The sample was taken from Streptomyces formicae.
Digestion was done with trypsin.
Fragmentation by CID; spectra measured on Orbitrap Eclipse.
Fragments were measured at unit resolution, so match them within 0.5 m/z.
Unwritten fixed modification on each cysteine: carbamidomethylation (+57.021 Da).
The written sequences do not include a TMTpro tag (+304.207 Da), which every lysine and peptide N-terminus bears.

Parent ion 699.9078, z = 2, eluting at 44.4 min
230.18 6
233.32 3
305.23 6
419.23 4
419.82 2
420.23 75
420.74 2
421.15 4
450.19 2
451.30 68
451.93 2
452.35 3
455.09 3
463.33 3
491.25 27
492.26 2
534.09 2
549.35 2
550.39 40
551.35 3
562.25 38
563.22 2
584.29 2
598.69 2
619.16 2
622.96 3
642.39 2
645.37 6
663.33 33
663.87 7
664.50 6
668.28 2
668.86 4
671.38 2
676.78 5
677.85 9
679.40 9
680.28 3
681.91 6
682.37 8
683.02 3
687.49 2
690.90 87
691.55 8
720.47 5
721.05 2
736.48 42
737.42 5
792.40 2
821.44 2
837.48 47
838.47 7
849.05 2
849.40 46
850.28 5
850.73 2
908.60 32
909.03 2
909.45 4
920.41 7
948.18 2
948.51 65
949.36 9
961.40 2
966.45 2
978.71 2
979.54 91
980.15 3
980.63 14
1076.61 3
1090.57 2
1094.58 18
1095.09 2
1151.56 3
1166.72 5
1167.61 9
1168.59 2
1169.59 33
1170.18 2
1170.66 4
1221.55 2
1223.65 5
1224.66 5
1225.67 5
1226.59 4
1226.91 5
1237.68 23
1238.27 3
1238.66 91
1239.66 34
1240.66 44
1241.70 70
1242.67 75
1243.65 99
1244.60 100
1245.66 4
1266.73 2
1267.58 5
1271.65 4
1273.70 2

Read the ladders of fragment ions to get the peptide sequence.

The precursor appears at m/z 699.9078 with charge 2+; its neutral mass is 1397.801 Da.

The y series is read from the C-terminus and starts from water plus a proton (19.018):
y1 451.30: +432.28 = K(+304.21)
y2 550.39: +99.09 = V
y3 679.40: +129.01 = E
y4 736.48: +57.08 = G
y5 837.48: +101.00 = T
y6 908.60: +71.12 = A
y7 979.54: +70.94 = A
MH+ - last y ion: 419.27 = D with the terminal +304.21

Beginning at a proton (1.007), read the b ions from the N-terminus:
b1 420.23: +419.22 = D with the terminal +304.21
b2 491.25: +71.02 = A
b3 562.25: +71.00 = A
b4 663.33: +101.08 = T
b5 720.47: +57.14 = G
b6 849.40: +128.93 = E
b7 948.51: +99.11 = V
(MH+ - H2O) less the final b ion: 432.29 = K(+304.21)

The sequence assigned to this spectrum is DAATGEVK, and its computed mass is 1397.801 Da.

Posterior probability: 0.99
Peak identities:
y5^2 419.23
b1 420.23
y1 451.30
a2 463.33
b2 491.25
b2 iso1 492.26
y2 550.39
y2 iso1 551.35
b3 562.25
b3 iso1 563.22
b4-H2O 645.37
b4 663.33
y3 679.40
y3 iso1 680.28
precursor-H2O^2 690.90
b5 720.47
y4 736.48
y4 iso1 737.42
a6 821.44
y5 837.48
y5 iso1 838.47
b6 849.40
b6 iso1 850.28
y6 908.60
b7 948.51
b7 iso1 949.36
y7 979.54